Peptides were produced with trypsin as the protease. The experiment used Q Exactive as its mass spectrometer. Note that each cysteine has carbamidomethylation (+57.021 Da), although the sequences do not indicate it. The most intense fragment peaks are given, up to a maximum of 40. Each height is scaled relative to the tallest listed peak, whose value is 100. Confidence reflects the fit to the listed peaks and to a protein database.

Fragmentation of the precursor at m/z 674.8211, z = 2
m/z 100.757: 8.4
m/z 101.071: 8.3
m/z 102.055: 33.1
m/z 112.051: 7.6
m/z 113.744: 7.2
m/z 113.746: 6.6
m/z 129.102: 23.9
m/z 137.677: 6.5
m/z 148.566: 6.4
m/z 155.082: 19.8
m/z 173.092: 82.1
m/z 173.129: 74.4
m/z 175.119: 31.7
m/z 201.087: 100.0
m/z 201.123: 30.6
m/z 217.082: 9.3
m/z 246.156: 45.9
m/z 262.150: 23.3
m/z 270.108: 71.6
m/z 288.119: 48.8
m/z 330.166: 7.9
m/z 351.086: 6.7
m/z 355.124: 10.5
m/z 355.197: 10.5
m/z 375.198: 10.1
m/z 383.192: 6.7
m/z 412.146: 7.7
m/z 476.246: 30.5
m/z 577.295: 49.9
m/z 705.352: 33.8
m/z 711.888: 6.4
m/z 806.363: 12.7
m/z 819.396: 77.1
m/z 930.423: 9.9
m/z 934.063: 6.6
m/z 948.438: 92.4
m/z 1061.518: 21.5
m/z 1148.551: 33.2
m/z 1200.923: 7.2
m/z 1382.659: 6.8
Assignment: AESIENQTTEAR
Confidence: 99%
Calculated monoisotopic mass: 1347.6266 Da
Precursor error: +0.7 ppm
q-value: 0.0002
Residues whose order the peaks leave open: A1-E2
Interpreted peaks: 101.071 is imm. Q, 102.055 is imm. E, 173.092 is a2, 173.129 is SI-CO internal, 175.119 is y1, 201.087 is b2, 201.123 is SI internal, 217.082 is ES internal, 246.156 is y2, 270.108 is b3-H2O, 288.119 is b3, 330.166 is ESI internal, 375.198 is y3, 383.192 is b4-H2O, 476.246 is y4, 577.295 is y5, 705.352 is y6, 819.396 is y7, 930.423 is y8-H2O, 948.438 is y8, 1061.518 is y9, 1148.551 is y10